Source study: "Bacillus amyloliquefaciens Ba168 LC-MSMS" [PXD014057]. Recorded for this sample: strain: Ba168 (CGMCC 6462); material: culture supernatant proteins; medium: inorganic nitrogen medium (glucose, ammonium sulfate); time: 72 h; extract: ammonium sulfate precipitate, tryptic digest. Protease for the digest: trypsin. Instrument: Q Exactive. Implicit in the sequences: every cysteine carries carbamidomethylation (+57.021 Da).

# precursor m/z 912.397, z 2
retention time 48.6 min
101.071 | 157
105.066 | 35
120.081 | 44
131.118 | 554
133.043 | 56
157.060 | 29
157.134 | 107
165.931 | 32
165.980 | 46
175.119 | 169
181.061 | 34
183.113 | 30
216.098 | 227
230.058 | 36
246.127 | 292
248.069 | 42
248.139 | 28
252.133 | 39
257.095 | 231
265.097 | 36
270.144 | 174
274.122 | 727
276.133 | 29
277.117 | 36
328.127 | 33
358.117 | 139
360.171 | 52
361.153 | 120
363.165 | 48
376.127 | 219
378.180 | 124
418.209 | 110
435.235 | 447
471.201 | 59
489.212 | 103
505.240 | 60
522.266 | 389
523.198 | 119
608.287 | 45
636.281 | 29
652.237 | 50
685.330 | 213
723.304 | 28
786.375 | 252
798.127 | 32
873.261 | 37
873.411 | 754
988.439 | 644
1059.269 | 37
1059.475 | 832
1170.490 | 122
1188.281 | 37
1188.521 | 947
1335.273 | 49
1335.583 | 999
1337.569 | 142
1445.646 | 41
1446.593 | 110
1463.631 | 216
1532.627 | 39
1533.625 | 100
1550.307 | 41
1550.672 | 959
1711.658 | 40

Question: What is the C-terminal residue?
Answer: Arginine, R.

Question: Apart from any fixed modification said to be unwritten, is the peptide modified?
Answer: No, there is none to report.

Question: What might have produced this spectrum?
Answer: ICSQFEADSTYSPYR (99%)

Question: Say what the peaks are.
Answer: 175.12 = y(1), 435.24 = y(3), 522.27 = y(4), 685.33 = y(5), 786.38 = y(6), 873.41 = y(7), 988.44 = y(8), 1059.48 = y(9), 1188.52 = y(10), 1335.58 = y(11), 1463.63 = y(12), 1550.67 = y(13), 274.12 = b(2), 361.15 = b(3), 489.21 = b(4), 636.28 = b(5), 418.21 = y(3)-NH3, 505.24 = y(4)-NH3, 471.20 = b(4)-H2O, 246.13 = a(2), 608.29 = a(5), 216.10 = internal-SQ, 230.06 = internal-CS-H2O, 248.07 = internal-CS, 248.14 = internal-QF-CO, 276.13 = internal-QF, 277.12 = internal-FE, 358.12 = internal-CSQ-H2O, 363.17 = internal-SQF, 376.13 = internal-CSQ, 523.20 = internal-CSQF, 101.07 = imm. Q, 120.08 = imm. F, 133.04 = imm. C(cam)